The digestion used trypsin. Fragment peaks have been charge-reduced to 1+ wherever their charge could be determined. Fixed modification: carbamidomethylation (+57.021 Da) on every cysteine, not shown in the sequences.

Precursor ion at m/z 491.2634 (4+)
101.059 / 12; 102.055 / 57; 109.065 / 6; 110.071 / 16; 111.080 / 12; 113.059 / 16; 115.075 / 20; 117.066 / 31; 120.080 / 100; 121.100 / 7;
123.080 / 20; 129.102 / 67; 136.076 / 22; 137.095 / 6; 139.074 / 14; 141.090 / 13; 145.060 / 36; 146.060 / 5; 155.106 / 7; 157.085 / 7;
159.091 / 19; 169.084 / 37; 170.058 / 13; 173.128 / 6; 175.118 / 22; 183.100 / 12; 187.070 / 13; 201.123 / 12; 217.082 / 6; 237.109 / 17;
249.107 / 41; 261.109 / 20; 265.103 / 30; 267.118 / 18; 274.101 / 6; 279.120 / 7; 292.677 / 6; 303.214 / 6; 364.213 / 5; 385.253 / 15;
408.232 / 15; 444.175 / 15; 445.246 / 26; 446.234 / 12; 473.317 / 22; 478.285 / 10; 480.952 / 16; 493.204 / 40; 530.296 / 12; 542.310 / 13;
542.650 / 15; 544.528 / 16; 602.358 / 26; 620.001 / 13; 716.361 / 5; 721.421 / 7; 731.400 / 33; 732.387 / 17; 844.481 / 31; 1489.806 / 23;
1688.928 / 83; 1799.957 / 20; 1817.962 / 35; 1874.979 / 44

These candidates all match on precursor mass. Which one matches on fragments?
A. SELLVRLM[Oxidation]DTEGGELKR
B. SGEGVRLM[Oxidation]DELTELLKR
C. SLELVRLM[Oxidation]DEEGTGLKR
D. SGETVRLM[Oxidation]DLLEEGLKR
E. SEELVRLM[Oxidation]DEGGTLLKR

D - SGETVRLM[Oxidation]DLLEEGLKR. For the b and y ions, the match counts are 7 for A, 7 for B, 7 for C, 11 for D and 4 for E.

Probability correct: 99%
Identified fragments: 175.12: y1, 303.21: y2, 473.32: y4, 602.36: y5, 731.40: y6, 844.48: y7, 1688.93: y14, 1817.96: y15, 1874.98: y16, 145.06: b2, 274.10: b3, 292.68: y5-18(2+), 1799.96: y15-18, 117.07: a2, 102.06: E immonium